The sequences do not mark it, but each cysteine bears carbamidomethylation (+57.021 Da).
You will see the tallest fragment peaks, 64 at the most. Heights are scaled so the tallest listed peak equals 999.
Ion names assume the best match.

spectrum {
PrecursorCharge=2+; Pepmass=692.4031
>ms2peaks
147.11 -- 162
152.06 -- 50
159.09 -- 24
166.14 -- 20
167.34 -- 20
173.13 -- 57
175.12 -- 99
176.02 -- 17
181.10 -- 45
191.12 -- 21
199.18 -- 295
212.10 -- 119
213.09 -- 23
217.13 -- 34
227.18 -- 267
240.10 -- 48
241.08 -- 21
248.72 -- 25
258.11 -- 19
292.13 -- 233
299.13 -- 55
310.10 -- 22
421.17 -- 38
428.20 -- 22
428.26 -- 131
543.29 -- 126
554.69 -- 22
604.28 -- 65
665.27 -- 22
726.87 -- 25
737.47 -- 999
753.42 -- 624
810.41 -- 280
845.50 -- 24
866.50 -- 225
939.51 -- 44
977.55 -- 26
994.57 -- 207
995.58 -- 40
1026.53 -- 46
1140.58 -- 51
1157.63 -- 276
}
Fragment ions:
mz,ion
753.42,b7+
199.18,a2+
1157.63,y10+
227.18,b2+
866.50,b8+
147.11,y1+
159.09,W immonium
Ranking:
  IIPVQDSIGWKK, probability 80%
Neutral mass: 1382.792 Da

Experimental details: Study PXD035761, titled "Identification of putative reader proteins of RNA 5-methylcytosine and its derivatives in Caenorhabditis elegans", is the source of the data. This one is from Caenorhabditis elegans. Experimental condition: material: whole worm lysate, RNA bait pulldown; time: gravid adult; medium: NGM plates with E. coli HB101. The sample was digested using trypsin. Recorded on Q Exactive. These are deconvoluted peaks, so an ion of higher charge, the precursor included, can appear at its 1+ m/z.